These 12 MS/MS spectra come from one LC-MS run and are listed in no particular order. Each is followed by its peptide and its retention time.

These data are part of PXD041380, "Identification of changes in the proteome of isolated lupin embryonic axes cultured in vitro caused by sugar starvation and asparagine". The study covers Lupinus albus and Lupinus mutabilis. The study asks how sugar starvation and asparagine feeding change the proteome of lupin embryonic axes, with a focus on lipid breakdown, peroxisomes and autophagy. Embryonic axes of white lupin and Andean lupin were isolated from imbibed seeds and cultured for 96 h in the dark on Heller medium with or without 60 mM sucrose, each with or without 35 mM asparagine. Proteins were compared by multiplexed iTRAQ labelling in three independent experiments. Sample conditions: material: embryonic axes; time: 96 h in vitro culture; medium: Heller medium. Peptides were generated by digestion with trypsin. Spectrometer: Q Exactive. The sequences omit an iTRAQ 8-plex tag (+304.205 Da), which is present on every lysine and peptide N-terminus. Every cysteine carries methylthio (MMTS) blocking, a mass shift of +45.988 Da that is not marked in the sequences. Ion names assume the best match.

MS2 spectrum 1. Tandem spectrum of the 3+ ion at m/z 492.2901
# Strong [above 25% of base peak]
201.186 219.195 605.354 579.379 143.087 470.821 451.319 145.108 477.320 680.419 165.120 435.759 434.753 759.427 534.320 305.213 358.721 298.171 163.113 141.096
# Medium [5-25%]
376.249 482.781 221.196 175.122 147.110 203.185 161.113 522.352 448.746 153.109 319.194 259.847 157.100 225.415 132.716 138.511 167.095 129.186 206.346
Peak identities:
ion	m/z
cleaved tag	305.213
y4++	358.721
b1	376.249
y6++	435.759
b7++	448.746
y1	451.319
y2	522.352
b3	534.320
y3	579.379
b4	605.354
b6	759.427
Likeliest peptide: ATGAPGHGAK [secure]
RT (min): 3.7

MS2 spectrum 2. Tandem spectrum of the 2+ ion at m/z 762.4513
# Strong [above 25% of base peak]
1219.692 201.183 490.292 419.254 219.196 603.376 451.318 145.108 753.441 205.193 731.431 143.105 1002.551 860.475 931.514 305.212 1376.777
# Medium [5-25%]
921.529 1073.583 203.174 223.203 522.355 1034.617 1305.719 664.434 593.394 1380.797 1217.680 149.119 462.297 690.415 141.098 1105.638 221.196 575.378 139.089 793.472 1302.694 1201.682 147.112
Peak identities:
ion	m/z
cleaved tag	305.212
b1	419.254
y1	451.318
a2	462.297
b2	490.292
y2	522.355
a3	575.378
y3	593.394
b3	603.376
y4	664.434
b4	731.431
precursor-H2O++	753.441
y5	793.472
b5	860.475
y6	921.529
b6	931.514
b7	1002.551
y7	1034.617
b8	1073.583
Likeliest peptide: NAIQEAAAK [secure]
RT (min): 35.5

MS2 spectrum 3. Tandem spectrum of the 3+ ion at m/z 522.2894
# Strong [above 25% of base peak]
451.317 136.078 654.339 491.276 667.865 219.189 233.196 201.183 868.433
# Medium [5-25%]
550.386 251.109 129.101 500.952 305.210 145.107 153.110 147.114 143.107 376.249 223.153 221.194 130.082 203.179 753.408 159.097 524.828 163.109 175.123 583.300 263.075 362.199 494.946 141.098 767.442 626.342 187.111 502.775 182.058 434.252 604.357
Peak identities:
ion	m/z
cleaved tag	305.210
y1	451.317
b2	491.276
precursor-CH4SO+++	500.952
y2	550.386
a3	626.342
b3	654.339
b4	753.408
b5	868.433
Likeliest peptide: GEYVDM(ox)VK [secure]
RT (min): 43.5

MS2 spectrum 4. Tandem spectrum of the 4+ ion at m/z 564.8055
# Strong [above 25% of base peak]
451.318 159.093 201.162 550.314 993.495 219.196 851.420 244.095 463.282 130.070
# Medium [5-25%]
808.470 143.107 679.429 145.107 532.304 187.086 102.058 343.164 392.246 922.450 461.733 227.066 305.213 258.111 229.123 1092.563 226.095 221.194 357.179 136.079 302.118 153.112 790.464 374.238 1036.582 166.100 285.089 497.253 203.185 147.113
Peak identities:
ion	m/z
imm(W)	159.093
internal QD	244.095
internal DAA	258.111
cleaved tag	305.213
internal VQD	343.164
internal QDI	357.179
b1	392.246
y1	451.318
b2	463.282
b3-H2O	532.304
b3	550.314
y3	679.429
y4-H2O	790.464
y4	808.470
b5	851.420
b6	922.450
b7	993.495
y6	1036.582
b8	1092.563
Likeliest peptide: SASWDAAVQDIEDLK [secure]
RT (min): 141.5

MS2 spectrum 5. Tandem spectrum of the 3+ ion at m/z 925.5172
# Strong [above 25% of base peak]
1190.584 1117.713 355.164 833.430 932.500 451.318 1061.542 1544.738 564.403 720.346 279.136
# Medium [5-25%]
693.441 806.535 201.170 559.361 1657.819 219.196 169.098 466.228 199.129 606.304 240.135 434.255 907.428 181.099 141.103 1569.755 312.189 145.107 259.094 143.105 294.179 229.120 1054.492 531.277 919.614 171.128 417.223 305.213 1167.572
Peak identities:
ion	m/z
internal PA-CO	141.103
internal PA	169.098
internal VE	229.120
internal PAA	240.135
internal EE	259.094
cleaved tag	305.213
internal PAAD	355.164
b1	434.255
y1	451.318
y7++	559.361
y2	564.403
b3	606.304
y3	693.441
b4	720.346
y4	806.535
b5	833.430
y5	919.614
b6	932.500
b7	1061.542
y7	1117.713
b8	1190.584
b12	1544.738
b13	1657.819
Likeliest peptide: EGDNIVEEPAADIPTLLELK [secure]
RT (min): 145.2

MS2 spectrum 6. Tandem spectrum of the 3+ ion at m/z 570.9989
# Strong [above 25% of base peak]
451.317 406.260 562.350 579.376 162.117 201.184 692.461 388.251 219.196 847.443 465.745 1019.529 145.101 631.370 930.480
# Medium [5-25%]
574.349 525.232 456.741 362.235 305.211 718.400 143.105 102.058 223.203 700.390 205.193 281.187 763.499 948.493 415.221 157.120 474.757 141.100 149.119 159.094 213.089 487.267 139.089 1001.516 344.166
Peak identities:
ion	m/z
cleaved tag	305.211
b1	406.260
y1	451.317
y2-NH3	562.350
b3	574.349
y2	579.376
b4	631.370
y3	692.461
b5-H2O	700.390
b5	718.400
y4	763.499
b6	847.443
b7-H2O	930.480
b7	948.493
b8-H2O	1001.516
b8	1019.529
Likeliest peptide: TPAGSETALQK [secure]
RT (min): 35.6

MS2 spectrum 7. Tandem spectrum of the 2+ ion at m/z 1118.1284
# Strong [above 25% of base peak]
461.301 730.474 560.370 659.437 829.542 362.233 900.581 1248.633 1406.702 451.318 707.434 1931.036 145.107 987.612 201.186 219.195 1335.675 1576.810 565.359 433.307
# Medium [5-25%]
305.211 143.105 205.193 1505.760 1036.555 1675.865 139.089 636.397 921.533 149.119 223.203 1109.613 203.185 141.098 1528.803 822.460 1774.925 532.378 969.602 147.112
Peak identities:
ion	m/z
cleaved tag	305.211
b1	362.233
a2	433.307
y1	451.318
b2	461.301
a3	532.378
b3	560.370
y2	565.359
y3	636.397
b4	659.437
y4	707.434
b5	730.474
y5	822.460
b6	829.542
b7	900.581
y6	921.533
b8-H2O	969.602
b8	987.612
y7	1036.555
precursor-NH3++	1109.613
y9	1248.633
y10	1335.675
y11	1406.702
y12	1505.760
b13	1528.803
y13	1576.810
y14	1675.865
Likeliest peptide: GVVVAVASPDDVDAANK [secure]
RT (min): 72.0

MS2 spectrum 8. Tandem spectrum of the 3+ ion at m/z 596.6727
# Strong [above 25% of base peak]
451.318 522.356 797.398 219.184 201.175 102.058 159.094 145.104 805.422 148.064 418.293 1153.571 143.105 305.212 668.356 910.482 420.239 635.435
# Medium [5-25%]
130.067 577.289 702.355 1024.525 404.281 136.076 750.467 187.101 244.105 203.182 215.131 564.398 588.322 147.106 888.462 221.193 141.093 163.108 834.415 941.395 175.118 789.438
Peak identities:
ion	m/z
cleaved tag	305.212
b1	420.239
y1	451.318
y2	522.356
y3	635.435
b3	668.356
b4	797.398
b5	910.482
b6	1024.525
b7	1153.571
Likeliest peptide: DTFELNEIAK [secure]
RT (min): 82.1

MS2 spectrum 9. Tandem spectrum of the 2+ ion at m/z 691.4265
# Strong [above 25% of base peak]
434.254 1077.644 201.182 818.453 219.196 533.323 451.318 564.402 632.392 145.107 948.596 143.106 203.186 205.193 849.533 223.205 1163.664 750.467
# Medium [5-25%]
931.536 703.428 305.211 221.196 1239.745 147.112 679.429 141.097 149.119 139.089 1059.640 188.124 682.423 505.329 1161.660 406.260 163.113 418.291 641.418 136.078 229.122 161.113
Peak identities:
ion	m/z
cleaved tag	305.211
a1	406.260
b1	434.254
y1	451.318
a2	505.329
b2	533.323
y2	564.402
b3	632.392
y3	679.429
precursor-H2O++	682.423
b4	703.428
y4	750.467
b5	818.453
y5	849.533
b6	931.536
y6	948.596
Likeliest peptide: EVVADLK [secure]
RT (min): 54.0

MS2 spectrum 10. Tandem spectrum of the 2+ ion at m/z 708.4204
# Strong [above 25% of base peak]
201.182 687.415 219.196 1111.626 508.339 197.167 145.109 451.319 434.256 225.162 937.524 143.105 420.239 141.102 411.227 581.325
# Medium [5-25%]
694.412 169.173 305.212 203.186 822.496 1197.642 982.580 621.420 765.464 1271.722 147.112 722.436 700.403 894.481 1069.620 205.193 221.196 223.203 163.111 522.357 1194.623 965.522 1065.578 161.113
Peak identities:
ion	m/z
cleaved tag	305.212
b1	434.256
y1	451.319
y2	522.357
b2	581.325
b3	694.412
y4	722.436
b5	894.481
b6	965.522
Likeliest peptide: EFLAEAK [secure]
RT (min): 52.8

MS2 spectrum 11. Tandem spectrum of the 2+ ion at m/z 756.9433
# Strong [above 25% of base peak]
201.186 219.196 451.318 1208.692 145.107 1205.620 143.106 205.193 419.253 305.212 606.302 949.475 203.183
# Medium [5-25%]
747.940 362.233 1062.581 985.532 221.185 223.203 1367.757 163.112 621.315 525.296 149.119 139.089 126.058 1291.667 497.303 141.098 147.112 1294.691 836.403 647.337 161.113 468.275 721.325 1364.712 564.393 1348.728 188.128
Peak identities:
ion	m/z
cleaved tag	305.212
b1	419.253
y1	451.318
y2	564.393
b3	621.315
precursor-H2O++	747.940
b5	836.403
b6	949.475
b7	1062.581
Likeliest peptide: NSDNTLIK [secure]
RT (min): 33.0

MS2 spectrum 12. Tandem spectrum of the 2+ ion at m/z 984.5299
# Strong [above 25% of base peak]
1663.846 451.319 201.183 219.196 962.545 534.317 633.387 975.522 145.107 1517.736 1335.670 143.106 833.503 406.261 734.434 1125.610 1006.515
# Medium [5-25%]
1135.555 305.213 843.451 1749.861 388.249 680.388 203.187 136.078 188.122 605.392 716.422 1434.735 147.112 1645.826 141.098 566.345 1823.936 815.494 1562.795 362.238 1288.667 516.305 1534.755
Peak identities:
ion	m/z
imm(Y)	136.078
cleaved tag	305.213
b1	406.261
y1	451.319
b2-H2O	516.305
b2	534.317
y2	566.345
a3	605.392
b3	633.387
y3	680.388
b4-H2O	716.422
b4	734.434
b5-H2O	815.494
b5	833.503
y4	843.451
b6	962.545
precursor-H2O++	975.522
y5	1006.515
b7	1125.610
y6	1135.555
b8	1288.667
y8	1335.670
y9	1434.735
b10	1517.736
y10	1562.795
Likeliest peptide: TQVTVEYYNDK [secure]
RT (min): 59.2